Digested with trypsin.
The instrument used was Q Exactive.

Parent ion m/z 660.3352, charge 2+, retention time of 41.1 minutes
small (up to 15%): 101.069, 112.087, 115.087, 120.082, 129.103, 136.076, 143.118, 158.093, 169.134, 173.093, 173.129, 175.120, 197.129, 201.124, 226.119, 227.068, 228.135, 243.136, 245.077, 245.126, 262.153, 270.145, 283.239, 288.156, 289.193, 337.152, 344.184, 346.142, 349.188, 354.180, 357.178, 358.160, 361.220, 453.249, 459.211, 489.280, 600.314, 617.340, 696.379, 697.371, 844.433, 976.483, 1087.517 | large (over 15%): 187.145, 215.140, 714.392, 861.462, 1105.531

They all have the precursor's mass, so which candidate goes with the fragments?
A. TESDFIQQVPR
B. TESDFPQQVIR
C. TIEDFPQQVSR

C
Matching the b and y ions to the spectrum gives 1 for A, 1 for B and 12 for C.

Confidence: 0.99
Peak assignments: a2 187.145, y6 714.392, y7 861.462, y9 1105.531, b2 215.140, imm F 120.082, y8 976.483, y1 175.120, internal PQQ 354.180, internal PQ 226.119, y6-17 697.371, y2 262.153, y5 617.340, internal ED 245.077, y4 489.280, y9-18 1087.517, internal ED-18 227.068, internal PQQV 453.249, b4 459.211, y3 361.220, y7-17 844.433, internal IE 243.136, internal IED 358.160, b2-18 197.129, y5-17 600.314, y2-17 245.126, y6-17(2+) 349.188, y1-17 158.093, imm R-17 112.087, y6-18 696.379, b3 344.184, internal QV 228.135